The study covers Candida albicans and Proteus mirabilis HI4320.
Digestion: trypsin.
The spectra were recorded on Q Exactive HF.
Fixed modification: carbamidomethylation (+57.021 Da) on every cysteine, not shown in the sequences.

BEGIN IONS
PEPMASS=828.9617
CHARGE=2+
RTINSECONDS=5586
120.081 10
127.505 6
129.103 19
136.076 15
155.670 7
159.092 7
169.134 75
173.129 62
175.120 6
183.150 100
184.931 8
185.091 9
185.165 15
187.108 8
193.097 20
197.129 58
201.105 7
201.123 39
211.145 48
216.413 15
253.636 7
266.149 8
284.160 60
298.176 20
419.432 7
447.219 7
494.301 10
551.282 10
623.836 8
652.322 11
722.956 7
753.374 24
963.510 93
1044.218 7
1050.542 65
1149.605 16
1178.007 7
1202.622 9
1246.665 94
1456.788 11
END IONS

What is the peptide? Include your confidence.
TVPLPVSPLTTSTTSR
P(correct): 0.99
Alternative assignments: none found

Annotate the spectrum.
{"169.13": "internal VP-CO", "173.13": "a2+", "175.12": "y1+", "183.15": "internal PL-CO", "185.09": "internal SP", "187.11": "internal VS", "197.13": "internal VP", "201.12": "b2+", "211.15": "internal PL", "266.15": "internal PVS-H2O", "284.16": "internal PVS", "298.18": "b3+", "447.22": "y4-NH3+", "551.28": "y5+", "623.84": "y12++", "652.32": "y6+", "753.37": "y7+", "963.51": "y9+", "1050.54": "y10+", "1149.61": "y11+", "1246.67": "y12+", "1456.79": "y14+"}

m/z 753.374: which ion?
The peak at m/z 753.374 belongs to y7+, i.e. the last 7 residues (TTSTTSR), charge 1+.